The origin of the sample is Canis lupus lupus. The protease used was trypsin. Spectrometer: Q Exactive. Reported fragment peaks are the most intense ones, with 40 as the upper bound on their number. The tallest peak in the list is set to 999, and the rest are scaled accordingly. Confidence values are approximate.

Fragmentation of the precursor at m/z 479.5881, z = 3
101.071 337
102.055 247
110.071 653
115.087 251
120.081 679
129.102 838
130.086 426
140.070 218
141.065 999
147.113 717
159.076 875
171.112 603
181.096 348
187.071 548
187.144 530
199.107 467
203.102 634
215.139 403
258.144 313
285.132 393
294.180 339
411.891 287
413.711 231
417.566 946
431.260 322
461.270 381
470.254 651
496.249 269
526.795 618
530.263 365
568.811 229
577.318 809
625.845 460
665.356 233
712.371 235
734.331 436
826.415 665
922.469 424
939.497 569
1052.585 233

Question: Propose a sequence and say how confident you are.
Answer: ADPTLLNNHSNLK (secure)

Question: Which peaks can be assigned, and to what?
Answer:
110.071 immonium H
129.102 y1-H2O
130.086 y1-NH3
147.113 y1
159.076 a2
171.112 int. PT-CO
181.096 int. PT-H2O
187.071 b2
187.144 int. TL-CO
199.107 int. PT
215.139 int. TL
413.711 y7 2+
417.566 y11 3+
461.270 y4
470.254 y8 2+
526.795 y9 2+
568.811 y10-NH3 2+
577.318 y10 2+
625.845 y11 2+
712.371 y6
826.415 y7
922.469 y8-NH3
939.497 y8
1052.585 y9